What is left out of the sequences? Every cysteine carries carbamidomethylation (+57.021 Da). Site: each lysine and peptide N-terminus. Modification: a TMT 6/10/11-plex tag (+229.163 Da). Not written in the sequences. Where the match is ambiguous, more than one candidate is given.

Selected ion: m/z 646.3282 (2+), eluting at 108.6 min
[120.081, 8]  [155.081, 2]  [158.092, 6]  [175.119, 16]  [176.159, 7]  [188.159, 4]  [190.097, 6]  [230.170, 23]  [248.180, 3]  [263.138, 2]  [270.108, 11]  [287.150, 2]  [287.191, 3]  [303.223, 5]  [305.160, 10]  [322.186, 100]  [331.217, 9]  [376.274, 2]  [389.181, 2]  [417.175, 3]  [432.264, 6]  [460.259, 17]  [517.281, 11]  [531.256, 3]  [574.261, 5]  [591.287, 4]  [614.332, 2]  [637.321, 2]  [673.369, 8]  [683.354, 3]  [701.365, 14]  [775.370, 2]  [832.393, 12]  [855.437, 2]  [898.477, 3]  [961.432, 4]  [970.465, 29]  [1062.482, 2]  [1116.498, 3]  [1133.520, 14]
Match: TEGPSPGDFR (0.99)
Chemical formula: C53[13C]4H87N14[15N]O19
Error: +0.9 ppm
Intensity explained: 85%
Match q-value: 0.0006
Neutral mass: 1290.642 Da
Peptide ends: one end was not made by the enzyme
Order not shown by the fragments: P6-G7
Peak identities:
  120.081 Imm-F
  155.081 internal GP
  158.092 y1-NH3
  175.119 y1
  230.170 cleaved tag
  270.108 internal PGD
  303.223 a1
  305.160 y2-NH3
  322.186 y2
  331.217 b1
  417.175 internal PGDF
  432.264 a2
  460.259 b2
  517.281 b3
  574.261 y5-NH3
  591.287 y5
  614.332 b4
  637.321 parent-H2O++
  673.369 a5
  683.354 b5-H2O
  701.365 b5
  775.370 y7
  832.393 y8
  855.437 b7
  961.432 y9
  970.465 b8

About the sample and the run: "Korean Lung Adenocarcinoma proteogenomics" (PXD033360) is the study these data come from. This sample is of Homo sapiens origin. Digestion was done with trypsin. Instrument: Q Exactive; fragmentation: HCD.